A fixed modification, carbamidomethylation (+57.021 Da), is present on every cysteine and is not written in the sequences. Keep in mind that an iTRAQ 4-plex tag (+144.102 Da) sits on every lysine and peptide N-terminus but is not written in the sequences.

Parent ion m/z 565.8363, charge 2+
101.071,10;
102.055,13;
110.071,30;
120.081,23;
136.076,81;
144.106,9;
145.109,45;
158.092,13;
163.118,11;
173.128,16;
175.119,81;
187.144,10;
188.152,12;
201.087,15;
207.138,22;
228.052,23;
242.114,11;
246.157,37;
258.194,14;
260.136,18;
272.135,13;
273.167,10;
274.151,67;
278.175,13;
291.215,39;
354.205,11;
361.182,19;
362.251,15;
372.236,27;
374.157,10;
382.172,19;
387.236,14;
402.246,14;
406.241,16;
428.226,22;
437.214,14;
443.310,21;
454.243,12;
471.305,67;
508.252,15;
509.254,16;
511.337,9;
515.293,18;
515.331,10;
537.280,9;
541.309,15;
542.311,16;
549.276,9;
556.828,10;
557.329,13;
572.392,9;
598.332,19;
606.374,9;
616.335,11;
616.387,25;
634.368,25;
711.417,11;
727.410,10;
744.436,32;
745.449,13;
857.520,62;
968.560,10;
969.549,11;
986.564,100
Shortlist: {"ELQTILNR": "99%"}
Modified residues: only the fixed ones
Molecular formula: C46[13C]3H87N14[15N]O15
Monoisotopic mass: 1129.6577 Da
Mass error: +0.3 ppm
Backbone bonds with an ion: 6 of 7
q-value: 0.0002
Organism: Mus musculus
Measured neutral mass: 1129.658 Da
Residues the ladder does not order: L6-N7
Identified fragments: y1 = 175.119; b1 = 274.151; y7 = 857.520; intact tag = 145.109; a1 = 246.157; y6 = 744.436; b4-H2O = 598.332; b3 = 515.293; b2 = 387.236; y3 = 402.246; y2-NH3 = 272.135; imm E = 102.055; y1-NH3 = 158.092; prec-H2O^2 iso1 = 557.329; b5-H2O = 711.417; y4 = 515.331; imm Q = 101.071; y6-NH3 = 727.410; prec-H2O^2 = 556.828

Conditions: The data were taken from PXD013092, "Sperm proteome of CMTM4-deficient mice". The sample was prepared from Mus musculus. Experimental condition: material: sperm; itraq mix: Cmtm4 knockout and wild type. The sample was digested using trypsin. The spectra were recorded on Q Exactive.